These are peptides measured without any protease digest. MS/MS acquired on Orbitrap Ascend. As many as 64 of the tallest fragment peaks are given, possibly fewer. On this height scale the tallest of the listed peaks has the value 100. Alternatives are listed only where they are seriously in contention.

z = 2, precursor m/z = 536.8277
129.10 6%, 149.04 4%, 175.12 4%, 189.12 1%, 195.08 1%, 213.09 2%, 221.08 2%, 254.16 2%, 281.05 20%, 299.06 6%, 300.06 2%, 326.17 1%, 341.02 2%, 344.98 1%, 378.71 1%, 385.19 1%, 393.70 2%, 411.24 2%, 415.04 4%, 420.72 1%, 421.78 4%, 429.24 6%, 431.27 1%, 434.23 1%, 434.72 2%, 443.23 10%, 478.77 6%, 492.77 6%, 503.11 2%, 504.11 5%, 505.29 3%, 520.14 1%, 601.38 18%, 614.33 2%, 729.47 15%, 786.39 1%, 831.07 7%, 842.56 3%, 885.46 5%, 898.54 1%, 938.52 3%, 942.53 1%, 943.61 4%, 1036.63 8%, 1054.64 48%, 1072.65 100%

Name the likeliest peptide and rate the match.
ETIKGIQKR [0.99]

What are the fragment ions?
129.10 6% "?", 149.04 4% "?", 175.12 4% "y1", 189.12 1% "?", 195.08 1% "?", 213.09 2% "b2-H2O", 221.08 2% "?", 254.16 2% "?", 281.05 20% "?", 299.06 6% "?", 300.06 2% "?", 326.17 1% "b3-H2O", 341.02 2% "?", 344.98 1% "?", 378.71 1% "?", 385.19 1% "?", 393.70 2% "?", 411.24 2% "?", 415.04 4% "?", 420.72 1% "?", 421.78 4% "y7^2", 429.24 6% "?", 431.27 1% "y3", 434.23 1% "?", 434.72 2% "?", 443.23 10% "?", 478.77 6% "?", 492.77 6% "?", 503.11 2% "?", 504.11 5% "?", 505.29 3% "?", 520.14 1% "?", 601.38 18% "y5", 614.33 2% "?", 729.47 15% "y6", 786.39 1% "?", 831.07 7% "?", 842.56 3% "y7", 885.46 5% "?", 898.54 1% "b8", 938.52 3% "?", 942.53 1% "?", 943.61 4% "y8", 1036.63 8% "?", 1054.64 48% "?", 1072.65 100% "parent"

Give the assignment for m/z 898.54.
m/z 898.54, ion b8, the first 8 residues (ETIKGIQK), charge 1+.

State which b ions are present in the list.
b8.

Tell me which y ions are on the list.
y1, y3, y5, y6, y7 and y8.

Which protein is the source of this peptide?
Integral membrane protein 2B (ITM2B, Q9Y287), residues 235 to 243.